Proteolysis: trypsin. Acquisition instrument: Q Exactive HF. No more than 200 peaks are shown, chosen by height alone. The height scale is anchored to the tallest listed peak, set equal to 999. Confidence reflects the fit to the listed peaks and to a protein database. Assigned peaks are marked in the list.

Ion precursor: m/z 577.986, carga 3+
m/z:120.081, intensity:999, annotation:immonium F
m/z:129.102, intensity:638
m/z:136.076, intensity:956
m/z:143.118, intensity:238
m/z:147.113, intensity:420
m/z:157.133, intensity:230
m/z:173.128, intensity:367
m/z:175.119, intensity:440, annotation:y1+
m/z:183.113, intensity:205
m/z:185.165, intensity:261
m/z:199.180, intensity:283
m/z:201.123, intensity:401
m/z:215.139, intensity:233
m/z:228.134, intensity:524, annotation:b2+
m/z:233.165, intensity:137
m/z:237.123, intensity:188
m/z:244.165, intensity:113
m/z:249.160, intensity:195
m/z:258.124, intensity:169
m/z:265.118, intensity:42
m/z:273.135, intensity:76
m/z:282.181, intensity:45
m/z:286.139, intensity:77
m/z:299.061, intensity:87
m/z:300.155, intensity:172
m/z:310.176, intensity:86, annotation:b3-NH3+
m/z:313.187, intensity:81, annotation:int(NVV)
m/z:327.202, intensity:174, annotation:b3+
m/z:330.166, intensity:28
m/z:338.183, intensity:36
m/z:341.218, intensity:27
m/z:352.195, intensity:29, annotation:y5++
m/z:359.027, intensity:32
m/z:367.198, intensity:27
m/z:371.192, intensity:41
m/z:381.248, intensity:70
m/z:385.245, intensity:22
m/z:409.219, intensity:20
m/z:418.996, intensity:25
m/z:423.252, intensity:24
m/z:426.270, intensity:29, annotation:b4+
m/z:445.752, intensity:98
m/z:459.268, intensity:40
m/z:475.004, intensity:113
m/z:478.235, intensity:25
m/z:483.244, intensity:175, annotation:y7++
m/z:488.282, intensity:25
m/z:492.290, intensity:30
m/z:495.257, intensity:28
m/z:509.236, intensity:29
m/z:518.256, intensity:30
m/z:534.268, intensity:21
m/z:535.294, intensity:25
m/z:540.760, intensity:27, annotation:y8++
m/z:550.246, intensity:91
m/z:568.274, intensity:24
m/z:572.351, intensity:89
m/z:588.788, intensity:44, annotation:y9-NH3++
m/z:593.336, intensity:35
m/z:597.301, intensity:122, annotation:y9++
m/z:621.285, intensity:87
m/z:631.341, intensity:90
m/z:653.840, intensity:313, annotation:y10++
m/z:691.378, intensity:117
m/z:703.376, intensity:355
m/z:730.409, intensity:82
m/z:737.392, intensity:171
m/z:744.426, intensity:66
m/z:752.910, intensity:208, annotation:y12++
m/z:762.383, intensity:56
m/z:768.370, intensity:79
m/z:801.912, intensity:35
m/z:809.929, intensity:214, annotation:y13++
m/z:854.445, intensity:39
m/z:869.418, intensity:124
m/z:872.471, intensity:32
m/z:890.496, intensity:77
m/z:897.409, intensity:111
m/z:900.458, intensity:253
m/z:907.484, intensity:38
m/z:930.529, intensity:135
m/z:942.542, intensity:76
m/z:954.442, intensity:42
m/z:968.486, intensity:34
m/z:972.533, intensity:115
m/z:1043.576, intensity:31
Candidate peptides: {"INVVILDFDDEKRR": 0.99}
Modified residues: none | Theoretical neutral mass: 1730.9315 Da | Intensity explained: 28% | Bond coverage: 9 of 13 | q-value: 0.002 | Precursor neutral mass: 1730.936 Da